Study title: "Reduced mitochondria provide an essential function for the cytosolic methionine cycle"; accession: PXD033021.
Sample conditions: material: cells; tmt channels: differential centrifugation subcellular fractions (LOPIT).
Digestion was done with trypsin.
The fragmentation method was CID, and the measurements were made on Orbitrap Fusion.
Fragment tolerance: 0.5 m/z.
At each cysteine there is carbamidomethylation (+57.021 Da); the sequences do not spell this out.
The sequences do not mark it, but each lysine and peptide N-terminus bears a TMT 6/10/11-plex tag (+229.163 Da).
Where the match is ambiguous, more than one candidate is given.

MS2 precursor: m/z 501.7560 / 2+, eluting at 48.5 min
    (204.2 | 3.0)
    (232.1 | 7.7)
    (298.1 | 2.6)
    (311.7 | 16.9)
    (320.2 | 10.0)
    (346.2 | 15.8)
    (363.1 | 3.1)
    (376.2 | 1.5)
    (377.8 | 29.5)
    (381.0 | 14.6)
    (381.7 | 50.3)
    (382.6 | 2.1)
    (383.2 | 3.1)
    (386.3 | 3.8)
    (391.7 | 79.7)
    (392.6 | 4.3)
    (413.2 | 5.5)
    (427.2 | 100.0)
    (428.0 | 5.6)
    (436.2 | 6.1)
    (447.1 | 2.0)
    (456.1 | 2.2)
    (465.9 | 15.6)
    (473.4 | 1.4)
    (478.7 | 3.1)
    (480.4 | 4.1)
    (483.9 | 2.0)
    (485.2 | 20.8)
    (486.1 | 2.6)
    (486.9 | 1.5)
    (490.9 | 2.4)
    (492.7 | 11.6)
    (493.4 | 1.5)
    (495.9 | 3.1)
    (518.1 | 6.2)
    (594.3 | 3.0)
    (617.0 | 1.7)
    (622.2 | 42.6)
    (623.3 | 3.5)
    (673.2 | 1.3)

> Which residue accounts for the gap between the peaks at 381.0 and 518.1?
The difference is 137.1, which corresponds to histidine (H), residue mass 137.1.

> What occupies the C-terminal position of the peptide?
M, that is, methionine.

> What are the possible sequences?
GVVHCAM
Assignment confidence: 0.95

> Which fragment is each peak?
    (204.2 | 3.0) n/a
    (232.1 | 7.7) n/a
    (298.1 | 2.6) n/a
    (311.7 | 16.9) b4++
    (320.2 | 10.0) n/a
    (346.2 | 15.8) n/a
    (363.1 | 3.1) y3-H2O
    (376.2 | 1.5) n/a
    (377.8 | 29.5) n/a
    (381.0 | 14.6) y3
    (381.7 | 50.3) n/a
    (382.6 | 2.1) n/a
    (383.2 | 3.1) n/a
    (386.3 | 3.8) b2
    (391.7 | 79.7) b5++
    (392.6 | 4.3) n/a
    (413.2 | 5.5) n/a
    (427.2 | 100.0) b6++
    (428.0 | 5.6) n/a
    (436.2 | 6.1) n/a
    (447.1 | 2.0) n/a
    (456.1 | 2.2) n/a
    (465.9 | 15.6) n/a
    (473.4 | 1.4) n/a
    (478.7 | 3.1) n/a
    (480.4 | 4.1) n/a
    (483.9 | 2.0) n/a
    (485.2 | 20.8) b3
    (486.1 | 2.6) b3 M+1
    (486.9 | 1.5) n/a
    (490.9 | 2.4) n/a
    (492.7 | 11.6) p-H2O++
    (493.4 | 1.5) n/a
    (495.9 | 3.1) n/a
    (518.1 | 6.2) y4
    (594.3 | 3.0) a4
    (617.0 | 1.7) n/a
    (622.2 | 42.6) b4
    (623.3 | 3.5) b4 M+1
    (673.2 | 1.3) n/a

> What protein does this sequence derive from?
Highly reducing polyketide synthase sdnO (PAPYR_8743, A0ABQ8UFG9), residues 2607 to 2613.

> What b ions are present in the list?
b2, b3, b4, b5 and b6.